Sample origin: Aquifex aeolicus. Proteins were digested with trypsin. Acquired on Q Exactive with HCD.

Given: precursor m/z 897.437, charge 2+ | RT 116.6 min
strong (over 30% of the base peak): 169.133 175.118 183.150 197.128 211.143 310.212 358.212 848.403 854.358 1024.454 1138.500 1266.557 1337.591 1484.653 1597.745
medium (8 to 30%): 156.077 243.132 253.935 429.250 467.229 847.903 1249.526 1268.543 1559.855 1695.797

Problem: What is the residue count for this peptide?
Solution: Length: 15 residues.

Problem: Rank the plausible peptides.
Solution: VPIFAQNGIEEEYER
Probability correct: 99%

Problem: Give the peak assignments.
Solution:
a2+ 169.133
y1+ 175.118
internal PI-CO 183.150
b2+ 197.128
internal PI 211.143
internal IE 243.132
b3+ 310.212
internal PIF 358.212
internal PIFA 429.250
y3+ 467.229
y14++ 847.903
y14++ isotope 848.403
y6+ 854.358
y8+ 1024.454
y9+ 1138.500
y10-NH3+ 1249.526
y10+ 1266.557
y11+ 1337.591
y12+ 1484.653
y13+ 1597.745